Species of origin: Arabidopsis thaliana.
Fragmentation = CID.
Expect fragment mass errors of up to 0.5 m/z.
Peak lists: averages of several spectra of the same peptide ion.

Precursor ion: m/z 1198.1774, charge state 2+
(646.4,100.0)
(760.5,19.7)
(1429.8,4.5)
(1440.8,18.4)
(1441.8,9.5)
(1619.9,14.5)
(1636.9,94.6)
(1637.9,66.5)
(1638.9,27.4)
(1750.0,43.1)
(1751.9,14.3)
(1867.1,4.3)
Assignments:
1440.8 y10
1636.9 y12 +PV
1750.0 y13 +I
646.4 b3 +[iTRAQ8plex]-LID
1429.8 b10
1619.9 y12-NH3
1441.8 y10 13C
1637.9 y12 13C
Top candidate: [iTRAQ8plex]-LIDIPVSNC[Carbamidomethyl]LNSNISK[iTRAQ8plex] - 90%
PTMs: an iTRAQ 8-plex tag on the N-terminus, carbamidomethylation on C9 and an iTRAQ 8-plex tag on K16
Theoretical neutral mass: 2394.3402 Da
Matched intensity: 84%
Cleavages seen: 4 of 15
From protein: Glucose-1-phosphate adenylyltransferase small subunit, chloroplastic (APS1, P55228)
Location: 123-138
Stretches of unproven order: L1-D3, P5-V6, S7-L10, N11-K16